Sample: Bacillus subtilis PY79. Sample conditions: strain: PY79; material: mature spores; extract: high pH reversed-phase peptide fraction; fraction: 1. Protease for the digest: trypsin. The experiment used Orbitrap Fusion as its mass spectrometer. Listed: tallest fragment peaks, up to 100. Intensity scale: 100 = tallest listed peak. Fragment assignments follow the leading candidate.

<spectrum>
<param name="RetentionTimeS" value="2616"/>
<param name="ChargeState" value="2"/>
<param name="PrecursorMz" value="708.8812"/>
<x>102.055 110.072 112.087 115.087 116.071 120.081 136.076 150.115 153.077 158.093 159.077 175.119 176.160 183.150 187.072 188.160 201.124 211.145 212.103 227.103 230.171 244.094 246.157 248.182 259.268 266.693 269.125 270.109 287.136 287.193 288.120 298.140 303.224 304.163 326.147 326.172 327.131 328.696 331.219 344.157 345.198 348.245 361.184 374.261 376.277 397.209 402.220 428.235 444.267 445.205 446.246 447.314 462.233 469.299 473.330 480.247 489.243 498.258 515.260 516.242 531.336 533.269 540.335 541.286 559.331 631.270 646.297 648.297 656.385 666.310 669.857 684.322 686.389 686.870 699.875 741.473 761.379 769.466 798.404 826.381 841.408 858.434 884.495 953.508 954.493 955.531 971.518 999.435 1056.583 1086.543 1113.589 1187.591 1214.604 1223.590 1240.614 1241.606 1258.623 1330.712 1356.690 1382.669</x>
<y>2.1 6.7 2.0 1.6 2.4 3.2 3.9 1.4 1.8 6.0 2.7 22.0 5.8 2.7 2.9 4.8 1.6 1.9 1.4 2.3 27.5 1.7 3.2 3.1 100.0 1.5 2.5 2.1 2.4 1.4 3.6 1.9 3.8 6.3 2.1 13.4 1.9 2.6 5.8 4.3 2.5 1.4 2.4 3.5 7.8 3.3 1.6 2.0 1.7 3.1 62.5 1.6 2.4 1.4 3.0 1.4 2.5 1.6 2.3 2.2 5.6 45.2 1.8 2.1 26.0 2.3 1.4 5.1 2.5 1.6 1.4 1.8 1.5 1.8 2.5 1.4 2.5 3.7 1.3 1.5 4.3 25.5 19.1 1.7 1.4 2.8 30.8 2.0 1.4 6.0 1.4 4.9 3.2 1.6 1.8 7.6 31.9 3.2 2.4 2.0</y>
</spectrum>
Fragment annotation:
mz,ion
175.12,y1 +R
304.16,y2 +E
361.18,y3 +G
462.23,y4 +T
533.27,y5 +A
648.30,y6 +N(deam)
761.38,y7 +L
858.43,y8 +P
971.52,y9 +I
1086.54,y10 +D
331.22,b1 +(tmt)-T
446.25,b2 +D
559.33,b3 +I
656.39,b4 +P
769.47,b5 +L
884.50,b6 +N(deam)
955.53,b7 +A
1056.58,b8 +T
158.09,y1-17
287.14,y2-17
344.16,y3-17
445.21,y4-17
515.26,y5-18
516.24,y5-17
631.27,y6-17
841.41,y8-17
953.51,y9-18
954.49,y9-17
428.24,b2-18
303.22,a1
531.34,a3
741.47,a5
699.88,precursor-18(2+)
159.08,internal TG
183.15,internal IP-28
187.07,internal N(deam)A
211.15,internal IP
270.11,internal N(deam)AT-18
288.12,internal N(deam)AT
326.17,internal DIP
397.21,internal PLN(deam)A
498.26,internal PLN(deam)AT
102.06,imm E
112.09,imm R-17
230.17,tag ion
Suggested sequence: (tmt)-TDIPLN(deam)ATGER - firm, 99%
Modified residues: a TMT 6/10/11-plex tag on the N-terminus and deamidation on N6 | Precursor mass error: +1.4 ppm | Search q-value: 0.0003 | Protein's organism: Bacillus subtilis | Measured neutral mass: 1415.748 Da